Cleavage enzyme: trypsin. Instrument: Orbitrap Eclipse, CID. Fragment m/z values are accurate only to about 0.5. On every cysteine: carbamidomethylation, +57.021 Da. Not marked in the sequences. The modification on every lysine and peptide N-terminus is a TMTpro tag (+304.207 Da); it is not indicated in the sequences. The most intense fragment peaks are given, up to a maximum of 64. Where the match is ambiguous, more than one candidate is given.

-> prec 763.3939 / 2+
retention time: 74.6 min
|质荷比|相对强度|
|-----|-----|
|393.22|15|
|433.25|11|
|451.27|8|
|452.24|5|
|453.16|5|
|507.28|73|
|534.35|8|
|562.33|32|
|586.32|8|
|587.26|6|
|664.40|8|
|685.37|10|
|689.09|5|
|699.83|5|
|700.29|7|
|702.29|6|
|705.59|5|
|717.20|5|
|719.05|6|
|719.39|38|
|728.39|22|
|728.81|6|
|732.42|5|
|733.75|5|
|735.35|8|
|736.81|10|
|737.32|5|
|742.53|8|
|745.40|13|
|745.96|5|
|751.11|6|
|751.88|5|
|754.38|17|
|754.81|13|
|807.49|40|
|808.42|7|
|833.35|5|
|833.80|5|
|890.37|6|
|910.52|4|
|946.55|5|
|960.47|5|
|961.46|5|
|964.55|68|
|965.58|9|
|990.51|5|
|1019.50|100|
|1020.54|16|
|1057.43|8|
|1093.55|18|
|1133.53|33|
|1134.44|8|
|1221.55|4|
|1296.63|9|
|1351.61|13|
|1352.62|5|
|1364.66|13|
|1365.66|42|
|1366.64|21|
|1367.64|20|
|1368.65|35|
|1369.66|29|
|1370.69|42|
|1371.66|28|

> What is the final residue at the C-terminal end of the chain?
R, that is, arginine.

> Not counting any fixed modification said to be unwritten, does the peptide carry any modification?
No.

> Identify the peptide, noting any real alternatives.
SDPDSVLDFAR - 0.99

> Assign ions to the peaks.
393.22 -> y3; 507.28 -> b2; 586.32 -> b3-H2O; 719.39 -> b4; 754.38 -> precursor-H2O++; 807.49 -> y7; 808.42 -> y7 13C; 990.51 -> a7; 1019.50 -> y9; 1020.54 -> y9 13C; 1133.53 -> b8; 1351.61 -> b10; 1352.62 -> b10 13C

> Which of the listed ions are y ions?
y3, y7 and y9.

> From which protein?
DUF4240 domain-containing protein (KY5_2171, A0A291Q644), residues 35 to 45.